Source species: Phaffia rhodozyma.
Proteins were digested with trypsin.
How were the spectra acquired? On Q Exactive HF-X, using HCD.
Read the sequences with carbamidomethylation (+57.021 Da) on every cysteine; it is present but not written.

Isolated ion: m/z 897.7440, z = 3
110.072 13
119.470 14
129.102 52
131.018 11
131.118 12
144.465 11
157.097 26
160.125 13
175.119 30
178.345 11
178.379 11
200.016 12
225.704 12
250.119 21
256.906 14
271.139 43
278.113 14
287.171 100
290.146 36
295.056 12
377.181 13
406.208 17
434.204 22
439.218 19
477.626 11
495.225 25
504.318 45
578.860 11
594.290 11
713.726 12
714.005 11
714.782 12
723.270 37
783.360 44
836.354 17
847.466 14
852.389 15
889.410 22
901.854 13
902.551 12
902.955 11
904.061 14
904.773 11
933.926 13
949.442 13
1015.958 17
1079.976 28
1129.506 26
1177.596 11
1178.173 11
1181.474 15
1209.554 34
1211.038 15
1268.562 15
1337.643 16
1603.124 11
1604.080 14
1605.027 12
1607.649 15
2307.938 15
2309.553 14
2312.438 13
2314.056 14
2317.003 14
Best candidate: GVNYVEYYHGGDKPYLITCGDDR, 0.99
Modified residues: only the fixed ones; Elemental formula: C119H171N31O39S; Error: +1.1 ppm; Bond coverage: 13 of 22; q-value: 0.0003; From protein: Coatomer subunit beta' (A0A0F7SM21); Residues: 187-209; Taxon: Phaffia rhodozyma
Fragment matches:
m/z 129.102: a2
m/z 271.139: b3
m/z 723.270: y6
m/z 290.146: y2
m/z 1209.554: y10
m/z 175.119: y1
m/z 1079.976: y18^2
m/z 157.097: b2
m/z 1129.506: y19^2
m/z 434.204: b4
m/z 836.354: y7
m/z 406.208: a4
m/z 1337.643: y11
m/z 852.389: y15^2
m/z 1211.038: y20^2
m/z 110.072: immonium H
m/z 949.442: y8
m/z 377.181: internal VNY
m/z 933.926: y16^2